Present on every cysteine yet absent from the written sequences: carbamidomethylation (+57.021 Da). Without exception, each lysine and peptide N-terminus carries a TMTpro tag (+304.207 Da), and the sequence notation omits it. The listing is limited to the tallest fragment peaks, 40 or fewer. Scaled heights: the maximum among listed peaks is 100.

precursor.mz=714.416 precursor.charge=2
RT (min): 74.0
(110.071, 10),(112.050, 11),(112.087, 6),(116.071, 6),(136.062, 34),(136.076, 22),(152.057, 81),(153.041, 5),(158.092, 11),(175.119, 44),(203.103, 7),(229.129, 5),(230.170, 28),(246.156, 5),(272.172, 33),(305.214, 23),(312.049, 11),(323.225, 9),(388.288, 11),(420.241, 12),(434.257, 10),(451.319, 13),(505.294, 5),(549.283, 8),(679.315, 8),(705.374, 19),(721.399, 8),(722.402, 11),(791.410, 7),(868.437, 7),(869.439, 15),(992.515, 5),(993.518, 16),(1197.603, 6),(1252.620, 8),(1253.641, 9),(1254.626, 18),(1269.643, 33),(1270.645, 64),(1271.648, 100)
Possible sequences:
  DEIESVK - fairly high, 85%
  EDLVSEK - very low, 5%
Modifications: only the fixed ones; Calculated monoisotopic mass: 1426.8165 Da; Intensity explained: 8%; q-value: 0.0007; Species: Homo sapiens
Peaks accounted for, assuming the first: 305.214: cleaved tag, 451.319: y1, 420.241: b1, 549.283: b2, 791.410: b4
Probably co-isolated: EAAEYIAQAR (2+, m/z 713.39): 175.119: y1, 246.156: y2, 505.294: b2, 705.374: b4, 721.399: y6, 868.437: b5, 992.515: y9

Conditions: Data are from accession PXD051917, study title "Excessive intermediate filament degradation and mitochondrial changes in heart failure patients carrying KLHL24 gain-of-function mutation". Sample species: Homo sapiens. The digestion used trypsin. Which instrument and fragmentation? Orbitrap Exploris 480 and HCD.